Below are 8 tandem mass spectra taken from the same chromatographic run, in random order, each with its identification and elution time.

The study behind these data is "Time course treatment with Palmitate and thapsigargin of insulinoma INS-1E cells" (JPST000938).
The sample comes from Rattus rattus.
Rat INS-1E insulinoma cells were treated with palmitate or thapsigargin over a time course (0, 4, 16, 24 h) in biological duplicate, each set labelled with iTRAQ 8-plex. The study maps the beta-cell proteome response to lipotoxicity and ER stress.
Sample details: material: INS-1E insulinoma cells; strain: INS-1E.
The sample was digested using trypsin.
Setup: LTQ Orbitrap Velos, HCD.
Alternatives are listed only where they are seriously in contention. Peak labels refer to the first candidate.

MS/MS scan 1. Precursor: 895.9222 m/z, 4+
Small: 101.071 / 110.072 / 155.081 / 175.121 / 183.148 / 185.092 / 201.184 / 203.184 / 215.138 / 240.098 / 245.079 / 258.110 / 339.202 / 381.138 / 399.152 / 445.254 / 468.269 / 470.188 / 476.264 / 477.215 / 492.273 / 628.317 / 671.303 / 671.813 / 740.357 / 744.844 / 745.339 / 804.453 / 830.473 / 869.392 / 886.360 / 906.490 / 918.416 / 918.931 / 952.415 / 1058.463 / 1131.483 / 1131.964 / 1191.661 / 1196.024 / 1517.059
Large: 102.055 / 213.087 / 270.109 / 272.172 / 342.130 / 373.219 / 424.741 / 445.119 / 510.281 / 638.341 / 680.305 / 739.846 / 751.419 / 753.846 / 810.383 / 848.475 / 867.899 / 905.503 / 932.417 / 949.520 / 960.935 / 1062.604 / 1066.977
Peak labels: y(1) +R at 175.121, y(2) +P at 272.172, y(3) +T at 373.219, y(4) +H at 510.281, y(5) +Q at 638.341, y(6) +L at 751.419, y(7) +P at 848.475, y(7)++ at 424.741, y(8) +T at 949.520, y(9) +I at 1062.604, y(10) +E at 1191.661, b(1) +[+304.2054]-Y at 468.269, b(2) +C[+57.0215] at 628.317, b(8)++ at 680.305, b(9)++ +F at 753.846, b(10)++ +L at 810.383, b(11)++ +D at 867.899, b(12)++ +E at 932.417, b(13)++ +G at 960.935, b(15)++ +PD at 1066.977, b(16)++ +E at 1131.483, y(4)-H2O at 492.273, y(7)-H2O at 830.473, b(8)-H2O++ at 671.303, b(8)-NH3++ at 671.813, b(9)-H2O++ at 744.844, b(9)-NH3++ at 745.339, b(13)-NH3++ at 952.415, b(15)-NH3++ at 1058.463, int GP at 155.081, int PD-CO at 185.092, int PD at 213.087, int IT at 215.138, int EQ-H2O at 240.098, int DE at 245.079, int EQ at 258.110, int GPD at 270.109, int PLQ at 339.202, int PDE at 342.130, int DEGP at 399.152, int PDEQ at 470.188, int PLQH at 476.264, immonium Q at 101.071, immonium E at 102.055, immonium H at 110.072
Interpretation: [+304.2054]-YC[+57.0215]EERESTFLDEGPDEQEITPLQHTPR, 0.99
RT: 47.7 min

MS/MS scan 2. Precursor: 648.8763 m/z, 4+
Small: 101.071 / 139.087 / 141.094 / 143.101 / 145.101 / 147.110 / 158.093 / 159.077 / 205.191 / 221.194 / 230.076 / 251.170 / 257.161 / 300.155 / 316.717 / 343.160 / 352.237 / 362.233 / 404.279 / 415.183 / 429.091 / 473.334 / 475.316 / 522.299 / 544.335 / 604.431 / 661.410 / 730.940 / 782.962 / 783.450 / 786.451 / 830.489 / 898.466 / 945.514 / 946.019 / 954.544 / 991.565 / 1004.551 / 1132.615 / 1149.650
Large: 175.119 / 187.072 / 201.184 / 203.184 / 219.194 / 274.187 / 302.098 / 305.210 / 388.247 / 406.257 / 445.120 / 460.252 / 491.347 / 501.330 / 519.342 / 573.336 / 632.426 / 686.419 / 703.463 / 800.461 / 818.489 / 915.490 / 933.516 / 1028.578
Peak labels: y(1) +R at 175.119, y(2) +V at 274.187, y(4) +GE at 460.252, y(5) +L at 573.336, y(6) +L at 686.419, y(7) +N at 800.461, y(8) +D at 915.490, y(9) +L at 1028.578, y(10)++ +K[+304.2054] at 730.940, y(12)++ +AQ at 830.489, y(14)++ +DD at 945.514, b(1) +[+304.2054]-T at 406.257, b(2) +L at 519.342, b(3) +L at 632.426, b(4) +A at 703.463, b(5) +D at 818.489, b(6) +D at 933.516, b(7) +A at 1004.551, b(8) +Q at 1132.615, b(9)++ +K[+304.2054] at 782.962, y(1)-NH3 at 158.093, y(2)-NH3 at 257.161, y(8)-NH3 at 898.466, y(11)-NH3++ at 786.451, b(2)-H2O at 501.330, a(2) at 491.347, a(3) at 604.431, int AD-CO at 159.077, int AD at 187.072, int DN at 230.076, int LAD at 300.155, int ADD at 302.098, int LDN at 343.160, int LADD at 415.183, int K[+304.2054]LD at 661.410, immonium Q at 101.071, intact tag at 305.210, y(14)++ isotope at 946.019
Interpretation: [+304.2054]-TLLADDAQK[+304.2054]LDNLLGEVR, 0.99
RT: 62.6 min

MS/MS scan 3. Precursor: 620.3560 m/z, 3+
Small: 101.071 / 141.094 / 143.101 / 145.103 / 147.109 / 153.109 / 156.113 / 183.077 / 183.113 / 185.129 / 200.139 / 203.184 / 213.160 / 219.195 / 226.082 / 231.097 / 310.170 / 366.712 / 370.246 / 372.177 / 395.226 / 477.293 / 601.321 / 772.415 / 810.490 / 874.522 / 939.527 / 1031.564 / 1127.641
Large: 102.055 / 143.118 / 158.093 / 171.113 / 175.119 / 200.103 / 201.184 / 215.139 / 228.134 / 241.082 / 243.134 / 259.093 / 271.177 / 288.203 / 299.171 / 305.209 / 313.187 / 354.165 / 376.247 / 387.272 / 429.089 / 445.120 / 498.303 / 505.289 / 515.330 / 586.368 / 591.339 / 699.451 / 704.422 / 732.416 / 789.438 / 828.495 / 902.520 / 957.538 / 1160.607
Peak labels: y(1) +R at 175.119, y(2) +L at 288.203, y(3) +V at 387.272, y(4) +Q at 515.330, y(5) +A at 586.368, y(6) +L at 699.451, y(7) +E at 828.495, y(8) +E at 957.538, y(10) +GL at 1127.641, b(1) +[+304.2054]-A at 376.247, b(2) +E at 505.289, b(4) +NL at 732.416, b(5) +G at 789.438, b(6) +L at 902.520, b(7) +E at 1031.564, b(8) +E at 1160.607, y(1)-NH3 at 158.093, y(2)-NH3 at 271.177, y(3)-NH3 at 370.246, y(4)-NH3 at 498.303, y(7)-H2O at 810.490, y(8)-H2O at 939.527, b(3)-H2O at 601.321, b(5)-NH3 at 772.415, a(2) at 477.293, a(3) at 591.339, a(4) at 704.422, a(6) at 874.522, int LG-CO at 143.118, int LG at 171.113, int LA at 185.129, int AQ at 200.103, int NL-CO at 200.139, int VL at 213.160, int LE-CO at 215.139, int NL at 228.134, int EE-CO at 231.097, int EE-H2O at 241.082, int LE at 243.134, int EE at 259.093, int AQV at 299.171, int LAQ at 313.187, int LEE-H2O at 354.165, int LEE at 372.177, immonium Q at 101.071, immonium E at 102.055, intact tag at 305.209
Interpretation: [+304.2054]-AENLGLEELAQVLR, 0.99
RT: 63.6 min

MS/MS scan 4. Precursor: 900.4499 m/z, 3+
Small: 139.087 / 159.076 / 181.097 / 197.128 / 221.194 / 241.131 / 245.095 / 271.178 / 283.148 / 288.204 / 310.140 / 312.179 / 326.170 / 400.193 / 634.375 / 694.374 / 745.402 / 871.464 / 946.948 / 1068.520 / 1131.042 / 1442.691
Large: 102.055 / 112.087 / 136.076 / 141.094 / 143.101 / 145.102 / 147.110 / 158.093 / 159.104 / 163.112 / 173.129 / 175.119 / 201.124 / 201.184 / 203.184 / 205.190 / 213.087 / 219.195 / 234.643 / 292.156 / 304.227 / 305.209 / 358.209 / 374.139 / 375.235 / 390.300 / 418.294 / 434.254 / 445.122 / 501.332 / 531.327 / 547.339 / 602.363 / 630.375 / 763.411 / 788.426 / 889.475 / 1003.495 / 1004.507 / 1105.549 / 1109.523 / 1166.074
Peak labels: y(1) +R at 175.119, y(2) +L at 288.204, y(3) +S at 375.235, y(5) +GV at 531.327, y(6) +A at 602.363, y(8) +GE at 788.426, y(9) +T at 889.475, y(10) +D at 1004.507, y(11) +T at 1105.549, y(18)++ at 946.948, y(19)++ +L at 1003.495, b(1) +[+304.2054]-L at 418.294, b(3) +M[+15.9949]E at 694.374, y(1)-NH3 at 158.093, y(2)-NH3 at 271.178, y(3)-NH3 at 358.209, y(9)-H2O at 871.464, b(2)-CH4SO at 501.332, b(3)-CH4SO at 630.375, a(1) at 390.300, int SA at 159.076, int LS-CO at 173.129, int LS at 201.124, int REN at 400.193, immonium E at 102.055, immonium R-NH3 at 112.087, intact tag at 305.209
Interpretation: [+304.2054]-LM[+15.9949]ELSATRENETDTGEAGVSLR, 0.99
RT: 46.2 min

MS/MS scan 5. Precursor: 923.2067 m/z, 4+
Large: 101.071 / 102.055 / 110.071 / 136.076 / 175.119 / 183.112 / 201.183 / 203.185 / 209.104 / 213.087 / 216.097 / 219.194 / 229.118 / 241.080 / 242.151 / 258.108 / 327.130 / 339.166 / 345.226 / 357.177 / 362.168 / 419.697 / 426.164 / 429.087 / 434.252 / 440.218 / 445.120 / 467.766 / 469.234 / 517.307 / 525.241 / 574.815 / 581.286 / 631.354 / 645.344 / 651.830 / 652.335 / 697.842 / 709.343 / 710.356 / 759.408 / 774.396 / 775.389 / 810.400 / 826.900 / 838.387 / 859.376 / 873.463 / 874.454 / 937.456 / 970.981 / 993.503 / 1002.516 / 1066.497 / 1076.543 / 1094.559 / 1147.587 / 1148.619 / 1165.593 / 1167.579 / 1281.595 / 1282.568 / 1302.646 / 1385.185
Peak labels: y(1) +R at 175.119, y(3) +LG at 345.226, y(5) +TA at 517.307, y(6) +N at 631.354, y(7) +Q at 759.408, y(9) +AY at 993.503, y(10) +T at 1094.559, y(11) +A at 1165.593, y(12) +H at 1302.646, y(12)++ at 651.830, b(1) +[+304.2054]-E at 434.252, b(2) +M[+15.9949] at 581.286, b(3) +Q at 709.343, b(4) +E at 838.387, b(5) +V at 937.456, b(6) +E at 1066.497, b(8) +TN at 1281.595, y(10)-H2O at 1076.543, y(11)-H2O at 1147.587, b(3)-CH4SO at 645.344, b(4)-CH4SO at 774.396, b(5)-CH4SO at 873.463, a(4) at 810.400, int HA at 209.104, int TN at 216.097, int EV at 229.118, int LQ at 242.151, int QE at 258.108, int QEV-H2O at 339.166, int QEV at 357.177, int VFD at 362.168, int FDY at 426.164, immonium Q at 101.071, immonium E at 102.055, immonium H at 110.071, immonium Y at 136.076, y(12)++ isotope at 652.335, b(3) isotope at 710.356, b(4)-CH4SO isotope at 775.389, b(5)-CH4SO isotope at 874.454
Interpretation: [+304.2054]-EM[+15.9949]QEVETNLQEVVFDYLHATAYQNTALGR, 0.99
RT: 67.4 min

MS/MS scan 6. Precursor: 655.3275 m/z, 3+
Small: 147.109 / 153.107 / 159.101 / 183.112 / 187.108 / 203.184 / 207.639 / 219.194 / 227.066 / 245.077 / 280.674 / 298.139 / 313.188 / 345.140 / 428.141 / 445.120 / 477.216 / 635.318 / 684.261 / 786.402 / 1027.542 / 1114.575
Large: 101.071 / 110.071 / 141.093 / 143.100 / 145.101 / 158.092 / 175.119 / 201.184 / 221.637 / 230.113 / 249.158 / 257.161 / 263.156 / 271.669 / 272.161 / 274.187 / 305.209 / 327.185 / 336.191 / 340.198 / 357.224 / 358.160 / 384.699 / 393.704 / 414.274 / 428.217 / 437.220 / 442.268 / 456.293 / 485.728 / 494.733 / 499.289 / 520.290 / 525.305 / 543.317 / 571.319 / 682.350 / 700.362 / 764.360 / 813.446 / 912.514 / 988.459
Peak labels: y(1) +R at 175.119, y(2) +V at 274.187, y(4) +VM[+15.9949] at 520.290, y(5) +D at 635.318, y(6) +E at 764.360, b(1) +[+304.2054]-H at 442.268, b(1)++ at 221.637, b(2) +T at 543.317, b(2)++ at 272.161, b(3)++ +Q at 336.191, b(4) +D at 786.402, b(4)++ at 393.704, b(5)++ +S at 437.220, b(6) +D at 988.459, b(6)++ at 494.733, y(1)-NH3 at 158.092, y(2)-NH3 at 257.161, y(3)-CH4SO at 357.224, y(4)-CH4SO at 456.293, y(5)-CH4SO at 571.319, y(6)-CH4SO at 700.362, y(7)-CH4SO at 813.446, y(8)-CH4SO at 912.514, y(9)-CH4SO at 1027.542, y(10)-CH4SO at 1114.575, b(2)-H2O at 525.305, b(2)-H2O++ at 263.156, b(3)-H2O++ at 327.185, b(4)-H2O++ at 384.699, b(5)-H2O++ at 428.217, b(6)-H2O++ at 485.728, a(1) at 414.274, int ED-H2O at 227.066, int TQ at 230.113, int ED at 245.077, int TQD at 345.140, int IED at 358.160, immonium Q at 101.071, immonium H at 110.071, intact tag at 305.209
Interpretation: [+304.2054]-HTQDSDVIEDVM[+15.9949]VR, 0.99
RT: 38.8 min

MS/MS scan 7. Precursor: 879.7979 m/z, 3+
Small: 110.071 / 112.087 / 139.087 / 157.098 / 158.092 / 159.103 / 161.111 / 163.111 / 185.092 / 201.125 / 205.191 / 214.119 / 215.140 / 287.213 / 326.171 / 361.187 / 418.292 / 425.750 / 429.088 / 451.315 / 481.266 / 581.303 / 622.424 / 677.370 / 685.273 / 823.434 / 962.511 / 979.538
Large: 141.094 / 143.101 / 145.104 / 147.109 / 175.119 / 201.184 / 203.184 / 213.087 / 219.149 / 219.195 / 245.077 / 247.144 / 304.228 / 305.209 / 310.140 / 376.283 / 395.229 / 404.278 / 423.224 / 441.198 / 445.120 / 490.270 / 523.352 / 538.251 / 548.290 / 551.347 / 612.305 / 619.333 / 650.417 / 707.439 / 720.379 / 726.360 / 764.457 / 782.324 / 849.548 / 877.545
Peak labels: y(1) +R at 175.119, y(7)++ at 425.750, y(8) +E at 979.538, y(8)++ at 490.270, y(10)++ +ED at 612.305, y(12)++ +ID at 726.360, b(1) +[+304.2054]-V at 404.278, b(2) +F at 551.347, b(3) +V at 650.417, b(4) +G at 707.439, b(5) +G at 764.457, b(6) +L at 877.545, y(1)-NH3 at 158.092, y(4)-NH3 at 548.290, y(5)-NH3 at 619.333, y(6)-NH3 at 720.379, y(8)-NH3 at 962.511, y(8)-H2O++ at 481.266, a(1) at 376.283, a(2) at 523.352, a(3) at 622.424, a(6) at 849.548, int VG at 157.098, int PD-CO at 185.092, int PD at 213.087, int VGG at 214.119, int IT at 215.140, int FV-CO at 219.149, int DE at 245.077, int FV at 247.144, int PPD at 310.140, int PDI at 326.171, int FVGG at 361.187, int LPPD at 423.224, int PDID at 441.198, int PPDID at 538.251, int PDIDED at 685.273, immonium R-NH3 at 112.087, intact tag at 305.209
Interpretation: [+304.2054]-VFVGGLPPDIDEDEITASFRR, 0.99
RT: 58.0 min

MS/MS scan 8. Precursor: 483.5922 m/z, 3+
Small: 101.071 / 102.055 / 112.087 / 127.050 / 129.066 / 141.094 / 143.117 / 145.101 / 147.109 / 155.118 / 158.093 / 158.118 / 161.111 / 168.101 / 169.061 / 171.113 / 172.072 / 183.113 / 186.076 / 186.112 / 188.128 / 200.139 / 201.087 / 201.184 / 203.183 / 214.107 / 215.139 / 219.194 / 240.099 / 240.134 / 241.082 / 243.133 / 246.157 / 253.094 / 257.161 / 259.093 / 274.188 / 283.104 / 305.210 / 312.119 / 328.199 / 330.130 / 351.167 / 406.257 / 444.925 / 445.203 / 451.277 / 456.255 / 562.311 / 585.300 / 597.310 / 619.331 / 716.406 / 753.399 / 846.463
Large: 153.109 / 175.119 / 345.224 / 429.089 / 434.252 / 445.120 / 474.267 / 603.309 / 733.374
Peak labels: y(1) +R at 175.119, y(2) +V at 274.188, y(3) +A at 345.224, y(4) +E at 474.267, y(5) +E at 603.309, b(1) +[+304.2054]-E at 434.252, b(2) +Q at 562.311, b(3) +G at 619.331, b(4) +N at 733.374, b(5) +I at 846.463, y(1)-NH3 at 158.093, y(2)-NH3 at 257.161, y(3)-NH3 at 328.199, y(4)-H2O at 456.255, y(5)-H2O at 585.300, a(1) at 406.257, int AV-CO at 143.117, int AV at 171.113, int GN at 172.072, int EA at 201.087, int IE-CO at 215.139, int EE-H2O at 241.082, int IE at 243.133, int EE at 259.093, int EEA-H2O at 312.119, int EEA at 330.130, immonium Q at 101.071, immonium E at 102.055, immonium R-NH3 at 112.087, intact tag at 305.210
Interpretation: [+304.2054]-EQGNIEEAVR, 0.99
RT: 29.5 min